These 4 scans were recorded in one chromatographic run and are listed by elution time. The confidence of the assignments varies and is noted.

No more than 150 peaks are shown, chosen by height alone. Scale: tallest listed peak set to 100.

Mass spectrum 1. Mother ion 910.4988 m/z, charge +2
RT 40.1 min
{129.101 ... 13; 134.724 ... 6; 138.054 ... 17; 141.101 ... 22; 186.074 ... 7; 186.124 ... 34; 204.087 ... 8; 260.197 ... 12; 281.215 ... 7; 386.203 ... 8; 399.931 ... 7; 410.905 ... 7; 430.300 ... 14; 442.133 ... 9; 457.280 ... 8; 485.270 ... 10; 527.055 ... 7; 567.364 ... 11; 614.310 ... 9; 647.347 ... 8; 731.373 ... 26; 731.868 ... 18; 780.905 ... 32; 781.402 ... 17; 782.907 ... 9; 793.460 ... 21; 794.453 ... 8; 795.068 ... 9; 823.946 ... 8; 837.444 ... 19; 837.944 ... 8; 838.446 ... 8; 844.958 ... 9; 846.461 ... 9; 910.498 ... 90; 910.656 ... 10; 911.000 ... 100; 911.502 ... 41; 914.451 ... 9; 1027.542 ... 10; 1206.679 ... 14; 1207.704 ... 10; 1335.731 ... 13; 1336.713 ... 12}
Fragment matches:
y2	260.197
y4	430.300
y5	567.364
y7	793.460
y11	1206.679
y12	1335.731
y15++	846.461
b3	386.203
b4	485.270
b5	614.310
b8	914.451
b9	1027.542
b13++	731.373
b14++	780.905
b15++	837.444
y1-H2O	129.101
a4	457.280
p++	910.498
int. GK	186.124
int. PEHAVL	647.347
b14++ 13C	781.402
b15++ 13C	837.944
b15++ 13C2	838.446
p++ 13C	911.000
p++ 13C2	911.502
Likeliest peptide: KAE(cam)VEGKDLPEHAVLK - 55% / (cam)-KAEVEGKDLPEHAVLK - 10% / K(cam)AEVEGKDLPEHAVLK - 5%
These differ only in where the modification sits.

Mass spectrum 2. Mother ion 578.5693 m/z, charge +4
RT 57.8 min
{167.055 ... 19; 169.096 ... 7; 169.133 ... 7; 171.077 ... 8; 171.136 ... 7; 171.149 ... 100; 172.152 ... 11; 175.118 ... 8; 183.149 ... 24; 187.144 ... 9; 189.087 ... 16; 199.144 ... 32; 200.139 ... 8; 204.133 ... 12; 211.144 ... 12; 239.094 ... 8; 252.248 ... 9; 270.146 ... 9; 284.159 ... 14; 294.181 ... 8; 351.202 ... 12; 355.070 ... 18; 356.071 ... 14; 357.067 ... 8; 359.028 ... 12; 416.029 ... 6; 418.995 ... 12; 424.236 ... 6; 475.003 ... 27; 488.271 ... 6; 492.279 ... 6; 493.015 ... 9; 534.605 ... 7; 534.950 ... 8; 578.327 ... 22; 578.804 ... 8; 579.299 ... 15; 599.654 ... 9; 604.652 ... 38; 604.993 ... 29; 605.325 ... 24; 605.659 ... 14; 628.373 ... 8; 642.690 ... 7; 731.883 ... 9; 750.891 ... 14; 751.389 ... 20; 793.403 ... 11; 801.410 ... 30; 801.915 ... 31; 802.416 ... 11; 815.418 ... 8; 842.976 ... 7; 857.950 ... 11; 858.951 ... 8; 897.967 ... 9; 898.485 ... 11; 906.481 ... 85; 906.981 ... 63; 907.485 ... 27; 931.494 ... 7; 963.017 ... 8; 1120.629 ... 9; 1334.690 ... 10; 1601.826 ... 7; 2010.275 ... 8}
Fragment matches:
y1	204.133
y2	351.202
y8	1120.629
y11++	750.891
y12	1601.826
y12++	801.410
y12+++	534.605
y13++	857.950
y14++	906.481
y14+++	604.652
y15++	963.017
b2	199.144
y14-NH3++	897.967
a2	171.149
int. ST-H2O	171.077
int. LP-CO	183.149
int. ST	189.087
int. LP	211.144
a2 13C	172.152
y11++ 13C	751.389
y12++ 13C	801.915
y12++ 13C2	802.416
y14++ 13C	906.981
y14++ 13C2	907.485
Likeliest peptide: VVSTLPITHQDWLRGKEFK(cam) - 15% / VVSTLPITHQDWLRGKE(cam)FK - 15% / VVSTLPITHQDWLRGK(cam)EFK - 5%
These differ only in where the modification sits.

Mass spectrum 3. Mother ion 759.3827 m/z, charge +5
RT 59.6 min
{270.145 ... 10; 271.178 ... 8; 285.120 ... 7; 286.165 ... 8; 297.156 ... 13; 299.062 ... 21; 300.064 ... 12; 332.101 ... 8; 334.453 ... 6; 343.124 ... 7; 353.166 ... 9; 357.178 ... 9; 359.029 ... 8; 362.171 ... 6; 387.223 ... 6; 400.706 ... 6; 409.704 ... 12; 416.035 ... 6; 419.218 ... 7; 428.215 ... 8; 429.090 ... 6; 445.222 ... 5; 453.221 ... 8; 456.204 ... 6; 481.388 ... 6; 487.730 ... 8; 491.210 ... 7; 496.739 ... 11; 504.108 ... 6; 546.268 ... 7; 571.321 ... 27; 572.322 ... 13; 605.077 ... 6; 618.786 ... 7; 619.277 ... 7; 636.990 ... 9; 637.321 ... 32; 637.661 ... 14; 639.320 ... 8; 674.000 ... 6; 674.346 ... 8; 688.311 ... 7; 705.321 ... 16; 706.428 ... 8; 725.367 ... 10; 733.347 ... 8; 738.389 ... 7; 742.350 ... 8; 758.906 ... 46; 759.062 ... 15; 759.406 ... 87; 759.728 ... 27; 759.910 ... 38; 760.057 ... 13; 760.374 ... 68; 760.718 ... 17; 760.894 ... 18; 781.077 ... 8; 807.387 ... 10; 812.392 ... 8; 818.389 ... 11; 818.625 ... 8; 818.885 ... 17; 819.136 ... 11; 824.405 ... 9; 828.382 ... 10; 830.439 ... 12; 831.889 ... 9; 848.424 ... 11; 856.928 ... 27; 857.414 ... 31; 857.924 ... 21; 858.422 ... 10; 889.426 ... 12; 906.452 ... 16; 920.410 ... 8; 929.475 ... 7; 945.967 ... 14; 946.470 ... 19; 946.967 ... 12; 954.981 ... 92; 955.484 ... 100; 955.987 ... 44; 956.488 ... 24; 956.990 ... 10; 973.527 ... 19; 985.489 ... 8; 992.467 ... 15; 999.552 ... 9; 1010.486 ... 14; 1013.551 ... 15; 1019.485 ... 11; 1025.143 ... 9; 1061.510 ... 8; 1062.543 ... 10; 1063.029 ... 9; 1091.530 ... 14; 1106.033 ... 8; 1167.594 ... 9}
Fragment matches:
y9	973.527
y10	1167.594
y15++	856.928
y16++	906.452
y17++	954.981
y17+++	636.990
y19++	1062.543
y20++	1106.033
b10	1010.486
y15-NH3++	848.424
y17-H2O++	945.967
y17-NH3++	946.470
b3-H2O	285.120
b4-NH3	343.124
b5-NH3	456.204
b6-NH3	619.277
b7-H2O	705.321
b8-H2O	818.389
b10-H2O	992.467
b11-H2O	1091.530
int. PAT	270.145
int. LSSV	387.223
y17-NH3++ 13C	946.967
y17++ 13C	955.484
y17++ 13C2	955.987
y17++ 13C3	956.488
Likeliest peptide: QSSGLYSLSSVVSVTSSSQPVTC(cam)NVAH(cam)PATNTKVDK - 35%

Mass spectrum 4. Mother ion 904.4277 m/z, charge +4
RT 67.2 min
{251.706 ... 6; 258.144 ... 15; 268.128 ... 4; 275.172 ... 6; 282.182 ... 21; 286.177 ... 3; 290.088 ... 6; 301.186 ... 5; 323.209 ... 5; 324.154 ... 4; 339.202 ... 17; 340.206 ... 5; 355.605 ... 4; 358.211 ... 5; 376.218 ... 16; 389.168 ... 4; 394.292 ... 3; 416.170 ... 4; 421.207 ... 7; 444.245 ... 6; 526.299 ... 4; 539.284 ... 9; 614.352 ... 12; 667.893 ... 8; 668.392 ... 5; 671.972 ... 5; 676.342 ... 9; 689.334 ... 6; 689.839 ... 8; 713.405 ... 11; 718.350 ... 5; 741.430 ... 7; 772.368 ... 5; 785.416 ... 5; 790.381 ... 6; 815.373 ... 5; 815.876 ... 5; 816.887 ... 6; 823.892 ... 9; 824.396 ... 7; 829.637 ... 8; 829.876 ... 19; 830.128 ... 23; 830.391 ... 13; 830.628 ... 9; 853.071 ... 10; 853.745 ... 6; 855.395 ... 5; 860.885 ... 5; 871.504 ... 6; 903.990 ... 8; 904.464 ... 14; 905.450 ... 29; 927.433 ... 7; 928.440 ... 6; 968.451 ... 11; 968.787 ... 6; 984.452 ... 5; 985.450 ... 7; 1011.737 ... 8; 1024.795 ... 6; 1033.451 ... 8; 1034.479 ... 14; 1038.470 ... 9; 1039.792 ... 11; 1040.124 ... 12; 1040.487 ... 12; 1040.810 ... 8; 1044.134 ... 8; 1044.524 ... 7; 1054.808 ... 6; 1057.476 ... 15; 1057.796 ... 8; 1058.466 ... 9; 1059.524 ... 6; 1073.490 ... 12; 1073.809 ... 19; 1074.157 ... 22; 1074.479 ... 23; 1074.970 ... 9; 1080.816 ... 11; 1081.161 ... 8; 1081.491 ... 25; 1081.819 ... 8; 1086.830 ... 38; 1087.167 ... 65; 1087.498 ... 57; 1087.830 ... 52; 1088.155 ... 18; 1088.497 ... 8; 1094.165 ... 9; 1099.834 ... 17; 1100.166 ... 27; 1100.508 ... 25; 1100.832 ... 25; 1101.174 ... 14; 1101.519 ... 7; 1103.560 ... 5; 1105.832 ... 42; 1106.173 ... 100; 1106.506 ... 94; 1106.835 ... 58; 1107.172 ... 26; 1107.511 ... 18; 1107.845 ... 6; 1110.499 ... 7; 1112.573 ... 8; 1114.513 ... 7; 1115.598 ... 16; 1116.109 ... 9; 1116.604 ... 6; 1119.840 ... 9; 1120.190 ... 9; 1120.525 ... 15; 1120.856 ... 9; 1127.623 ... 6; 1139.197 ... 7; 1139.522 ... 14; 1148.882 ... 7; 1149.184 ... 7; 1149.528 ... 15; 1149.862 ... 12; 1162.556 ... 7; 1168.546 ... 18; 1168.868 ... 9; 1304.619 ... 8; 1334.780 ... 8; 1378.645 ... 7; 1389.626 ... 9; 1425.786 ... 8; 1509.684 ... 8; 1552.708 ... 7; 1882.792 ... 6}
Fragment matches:
y2	275.172
y3	376.218
y4	539.284
y5	676.342
y6	790.381
y7	927.433
y11++	689.334
y27+++	1086.830
y27++++	815.373
y28+++	1119.840
y29+++	1148.882
b2	258.144
y3-H2O	358.211
y6-H2O	772.368
b3-H2O	339.202
b19-H2O++	1110.499
b3-H2O 13C	340.206
y11++ 13C	689.839
y7 13C	928.440
y27+++ 13C	1087.167
y27+++ 13C2	1087.498
y27+++ 13C3	1087.830
Likeliest peptide: (cam)-LSVPTSEWQRGDVFTC(cam)SVMHEALHNHYTQK - 15% / LSVPTSE(cam)WQRGDVFTC(cam)SVMHEALHNHYTQK - 5% / LSVPTSEWQRGDVFTC(cam)SVM(cam)HEALHNHYTQK - 5%
These differ only in where the modification sits.

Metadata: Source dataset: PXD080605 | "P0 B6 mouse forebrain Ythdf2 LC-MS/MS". Species of origin: Mus musculus. Forebrain lysate co-immunoprecipitated with Ythdf2 antibody or IgG on Protein A/G Dynabeads; SDS-PAGE, in-gel reduction, alkylation and trypsin/Lys-C digestion; C18 cleanup; nanoLC (PepMap C18, 50 cm) on a Q Exactive Plus. Sample details: strain: C57BL/6; material: forebrain; time: postnatal day 0; genotype: wild type; treatment: Ythdf2 antibody pull-down; extract: co-immunoprecipitation, in-gel digest. Proteins were digested with trypsin. Instrument used: Q Exactive Plus. Fragmentation used: HCD.